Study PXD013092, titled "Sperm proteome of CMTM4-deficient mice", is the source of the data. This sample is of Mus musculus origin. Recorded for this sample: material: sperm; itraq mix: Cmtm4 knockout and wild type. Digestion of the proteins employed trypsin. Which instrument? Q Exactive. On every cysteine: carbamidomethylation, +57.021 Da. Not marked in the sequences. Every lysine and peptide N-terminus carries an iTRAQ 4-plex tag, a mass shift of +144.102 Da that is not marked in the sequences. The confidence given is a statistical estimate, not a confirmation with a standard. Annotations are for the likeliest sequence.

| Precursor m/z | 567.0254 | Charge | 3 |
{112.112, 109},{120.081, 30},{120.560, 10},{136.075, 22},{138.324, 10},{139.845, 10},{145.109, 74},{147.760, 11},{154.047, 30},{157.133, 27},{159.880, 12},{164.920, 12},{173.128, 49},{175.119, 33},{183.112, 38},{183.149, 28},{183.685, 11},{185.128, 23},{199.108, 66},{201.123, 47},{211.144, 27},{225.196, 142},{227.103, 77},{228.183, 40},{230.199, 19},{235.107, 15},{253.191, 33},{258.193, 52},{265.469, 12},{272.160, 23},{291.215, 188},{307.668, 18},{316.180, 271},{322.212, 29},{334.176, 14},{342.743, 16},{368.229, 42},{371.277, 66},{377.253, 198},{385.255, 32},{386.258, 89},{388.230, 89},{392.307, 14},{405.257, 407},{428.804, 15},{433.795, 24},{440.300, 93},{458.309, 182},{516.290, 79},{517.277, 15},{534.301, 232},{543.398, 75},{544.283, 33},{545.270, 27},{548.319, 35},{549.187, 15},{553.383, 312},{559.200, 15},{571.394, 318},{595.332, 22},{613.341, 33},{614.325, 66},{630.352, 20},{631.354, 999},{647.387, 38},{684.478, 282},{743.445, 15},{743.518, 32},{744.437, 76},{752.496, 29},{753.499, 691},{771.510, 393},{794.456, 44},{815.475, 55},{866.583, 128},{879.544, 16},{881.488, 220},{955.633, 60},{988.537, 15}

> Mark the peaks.
| m/z | ion |
|---|---|
| 145.109 | cleaved tag |
| 157.133 | internal-IA-28 |
| 173.128 | internal-LS-28 |
| 183.112 | internal-LS-18 |
| 183.149 | internal-LP-28 |
| 185.128 | internal-IA |
| 199.108 | internal-PE-28 |
| 201.123 | internal-LS |
| 211.144 | internal-LP |
| 227.103 | internal-PE |
| 230.199 | a1 |
| 258.193 | b1 |
| 272.160 | internal-SIA |
| 291.215 | y1 |
| 307.668 | y4-17^2+ |
| 316.180 | y4^2+ |
| 371.277 | b2 |
| 388.230 | y2-17 |
| 405.257 | y2 |
| 440.300 | b3-18 |
| 458.309 | b3 |
| 516.290 | y3-18 |
| 517.277 | y3-17 |
| 534.301 | y3 |
| 543.398 | a4 |
| 553.383 | b4-18 |
| 571.394 | b4 |
| 613.341 | y4-18 |
| 614.325 | y4-17 |
| 631.354 | y4 |
| 684.478 | b5 |
| 743.518 | a6 |
| 744.437 | y5 |
| 753.499 | b6-18 |
| 771.510 | b6 |
| 815.475 | y6 |
| 866.583 | b7-18 |
| 955.633 | b8 |

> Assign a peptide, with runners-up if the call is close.
LLSLISIALPENK - 0.99

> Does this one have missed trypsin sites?
Missed cleavages: none.

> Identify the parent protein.
E3 ubiquitin-protein ligase HUWE1 (Huwe1, Q7TMY8), residues 3457 to 3469.

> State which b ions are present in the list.
b1, b2, b3, b4, b5, b6 and b8.

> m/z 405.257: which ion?
For m/z 405.257, the assignment is y2: the last 2 residues (NK), charge 1+.